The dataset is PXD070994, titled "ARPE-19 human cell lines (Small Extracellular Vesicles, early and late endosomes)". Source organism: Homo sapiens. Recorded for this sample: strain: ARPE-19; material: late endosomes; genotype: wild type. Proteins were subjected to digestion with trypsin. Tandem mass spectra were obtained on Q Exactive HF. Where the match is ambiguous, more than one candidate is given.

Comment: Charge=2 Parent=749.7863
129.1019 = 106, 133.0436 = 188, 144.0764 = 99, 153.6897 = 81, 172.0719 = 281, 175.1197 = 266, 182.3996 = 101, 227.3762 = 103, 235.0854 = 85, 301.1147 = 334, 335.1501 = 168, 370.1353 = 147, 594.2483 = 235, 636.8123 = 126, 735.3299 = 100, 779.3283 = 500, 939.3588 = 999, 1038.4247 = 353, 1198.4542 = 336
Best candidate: NGEC[Carbamidomethyl]VC[Carbamidomethyl]GQC[Carbamidomethyl]VC[Carbamidomethyl]R - 0.99
PTMs: carbamidomethylation on C4, carbamidomethylation on C6, carbamidomethylation on C9 and carbamidomethylation on C11; Elemental formula: C54H91N21O21S4; Calculated mass: 1497.5581 Da; Error: -0.1 ppm; Protein: Integrin beta-1 (ITGB1, P05556); Position in protein: 528-539; Observed mass: 1497.558 Da; Residues whose order the peaks leave open: N1-G2, G7-Q8, C9-V10
What each peak is: 939.36 [y7], 779.33 [y6], 1038.42 [y8], 1198.45 [y9], 301.11 [b3], 172.07 [b2], 175.12 [y1], 594.25 [y4], 133.04 [imm(C(cam))], 335.15 [y2], 144.08 [a2]